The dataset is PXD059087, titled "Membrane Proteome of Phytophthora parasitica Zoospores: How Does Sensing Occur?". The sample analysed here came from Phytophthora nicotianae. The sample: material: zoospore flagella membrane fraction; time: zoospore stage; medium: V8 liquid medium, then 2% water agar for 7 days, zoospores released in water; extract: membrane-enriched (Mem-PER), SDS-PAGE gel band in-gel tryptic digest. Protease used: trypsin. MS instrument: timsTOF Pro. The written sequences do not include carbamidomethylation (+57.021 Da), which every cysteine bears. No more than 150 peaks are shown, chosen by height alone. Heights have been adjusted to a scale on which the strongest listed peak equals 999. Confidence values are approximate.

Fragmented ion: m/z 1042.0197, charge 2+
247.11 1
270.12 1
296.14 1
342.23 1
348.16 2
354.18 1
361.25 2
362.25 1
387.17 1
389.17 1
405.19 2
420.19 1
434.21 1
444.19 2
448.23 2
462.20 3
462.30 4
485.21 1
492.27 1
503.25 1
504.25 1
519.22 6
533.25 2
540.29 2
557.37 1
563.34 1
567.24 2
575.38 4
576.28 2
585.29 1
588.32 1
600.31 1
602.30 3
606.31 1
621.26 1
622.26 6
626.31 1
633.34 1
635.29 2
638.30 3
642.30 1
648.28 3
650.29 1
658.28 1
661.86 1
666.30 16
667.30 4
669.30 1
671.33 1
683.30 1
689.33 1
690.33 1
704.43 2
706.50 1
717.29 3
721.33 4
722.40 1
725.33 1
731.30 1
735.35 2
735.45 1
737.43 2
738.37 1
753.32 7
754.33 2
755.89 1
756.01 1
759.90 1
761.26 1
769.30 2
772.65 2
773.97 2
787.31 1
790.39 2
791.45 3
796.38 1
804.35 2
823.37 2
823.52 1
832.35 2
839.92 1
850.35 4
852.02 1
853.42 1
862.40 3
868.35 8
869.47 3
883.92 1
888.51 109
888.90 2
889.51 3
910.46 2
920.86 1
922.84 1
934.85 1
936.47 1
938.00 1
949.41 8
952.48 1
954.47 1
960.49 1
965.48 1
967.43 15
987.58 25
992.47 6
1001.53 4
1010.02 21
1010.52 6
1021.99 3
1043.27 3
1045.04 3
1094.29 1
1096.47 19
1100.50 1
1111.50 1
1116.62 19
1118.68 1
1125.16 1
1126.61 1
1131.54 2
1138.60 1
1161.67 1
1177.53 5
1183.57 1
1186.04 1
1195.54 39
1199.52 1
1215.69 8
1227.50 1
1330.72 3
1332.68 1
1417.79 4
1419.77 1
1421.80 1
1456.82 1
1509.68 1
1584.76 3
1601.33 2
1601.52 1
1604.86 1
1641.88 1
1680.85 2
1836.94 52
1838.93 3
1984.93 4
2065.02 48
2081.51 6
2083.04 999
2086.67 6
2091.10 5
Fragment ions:
* 361.25 = y3 +LTK
* 462.30 = y4 +T
* 575.38 = y5 +L
* 704.43 = y6 +E
* 791.45 = y7 +S
* 888.51 = y8 +P
* 987.58 = y9 +V
* 1116.62 = y10 +E
* 1215.69 = y11 +V
* 1330.72 = y12 +D
* 1836.94 = y18
* 247.11 = b2 +VM(ox)
* 348.16 = b3 +T
* 405.19 = b4 +G
* 462.20 = b5 +G
* 519.22 = b6 +G
* 666.30 = b7 +F
* 868.35 = b9 +SD
* 967.43 = b10 +V
* 1096.47 = b11 +E
* 1195.54 = b12 +V
* 557.37 = y5-H2O
* 910.46 = y18-NH3++
* 387.17 = b4-H2O
* 444.19 = b5-H2O
* 602.30 = b7-CH4SO
* 689.33 = b8-CH4SO
* 804.35 = b9-CH4SO
* 949.41 = b10-H2O
* 1131.54 = b12-CH4SO
* 1177.53 = b12-H2O
* 434.21 = a5
* 638.30 = a7
* 1010.02 = parent-CH4SO++
* 2083.04 = parent
* 362.25 = y3 iso1
* 667.30 = b7 iso1
* 889.51 = y8 iso1
* 1010.52 = parent-CH4SO++ iso1
Possible peptides:
- VM(ox)TGGGFSDVEVPSELTLTK - strong
Mass error: +2.8 ppm; Share of listed intensity explained: 86%; Bonds covered: 16 of 19; Measured neutral mass: 2082.025 Da; Order taken from the database: V1-M2, L18-K20